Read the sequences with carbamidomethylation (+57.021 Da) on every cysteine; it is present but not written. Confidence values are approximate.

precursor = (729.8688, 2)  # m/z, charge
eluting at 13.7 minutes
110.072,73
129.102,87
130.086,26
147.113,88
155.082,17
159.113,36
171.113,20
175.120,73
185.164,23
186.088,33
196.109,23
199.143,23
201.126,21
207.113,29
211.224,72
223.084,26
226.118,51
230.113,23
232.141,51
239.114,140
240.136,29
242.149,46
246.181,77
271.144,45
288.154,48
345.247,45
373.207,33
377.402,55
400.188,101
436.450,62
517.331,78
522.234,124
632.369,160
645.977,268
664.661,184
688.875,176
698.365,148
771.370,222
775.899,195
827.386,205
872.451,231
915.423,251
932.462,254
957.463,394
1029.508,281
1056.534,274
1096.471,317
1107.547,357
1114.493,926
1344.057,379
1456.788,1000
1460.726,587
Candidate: HTIM(ox)DNVDTAVVK
Estimated confidence: firm, 99%
Modifications: oxidation on M4
Formula: C61H103N17O22S
Calculated monoisotopic mass: 1457.7184 Da
Error: +3.2 ppm
Intensity explained: 32%
Bond coverage: 8 of 12
Source protein: Uncharacterized protein (CHLRE_09g405050v5, A0A2K3DCJ3)
Precursor neutral mass: 1457.723 Da
Stretches of unproven order: H1-T2, M4-V7
Assigned peaks: {"imm(H)": 110.07, "y(1)-H2O": 129.10, "y(1)-NH3": 130.09, "y(1)": 147.11, "b(2)": 239.11, "y(2)": 246.18, "y(3)": 345.25, "y(5)": 517.33, "b(9)++": 522.23, "y(6)": 632.37, "b(7)": 827.39, "b(10)-H2O": 1096.47, "y(10)": 1107.55, "b(10)": 1114.49}

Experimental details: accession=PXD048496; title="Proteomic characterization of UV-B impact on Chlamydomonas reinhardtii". organism=Chlamydomonas reinhardtii. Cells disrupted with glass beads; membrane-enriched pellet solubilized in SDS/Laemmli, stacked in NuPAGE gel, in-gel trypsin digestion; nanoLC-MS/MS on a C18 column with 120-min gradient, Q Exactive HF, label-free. Conditions of this sample: material: cells, membrane-enriched pellet; treatment: control (UV-B blocked); time: 16 h; medium: High Salt Medium. The protease here was trypsin. Instrument: Q Exactive HF.